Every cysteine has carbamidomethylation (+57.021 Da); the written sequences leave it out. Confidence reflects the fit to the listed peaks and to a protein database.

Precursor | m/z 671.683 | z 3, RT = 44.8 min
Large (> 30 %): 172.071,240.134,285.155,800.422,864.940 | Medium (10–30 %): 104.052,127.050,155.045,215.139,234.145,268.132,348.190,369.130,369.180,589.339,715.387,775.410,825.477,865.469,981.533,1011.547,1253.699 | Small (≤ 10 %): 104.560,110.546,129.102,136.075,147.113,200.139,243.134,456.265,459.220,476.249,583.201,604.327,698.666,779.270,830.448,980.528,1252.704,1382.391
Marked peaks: 147.11 y1, 234.15 y2, 348.19 y3, 476.25 y4, 589.34 y5, 715.39 y12++, 800.42 y14++, 864.94 y15++, 172.07 b2, 285.16 b3, 981.53 b9, 129.10 y1-H2O, 459.22 y4-NH3, 155.05 b2-NH3, 268.13 b3-NH3, 215.14 LE-CO internal, 243.13 LE internal
Candidate sequences:
  GNLEGIIRQQEADIQNSK | firm
Theoretical neutral mass: 2012.0287 Da
Protein: Golgin subfamily B member 1 (GOLGB1, Q14789)
Organism: Homo sapiens

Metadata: The sample was obtained from Homo sapiens. The protease here was trypsin. Precursor fragmentation: HCD.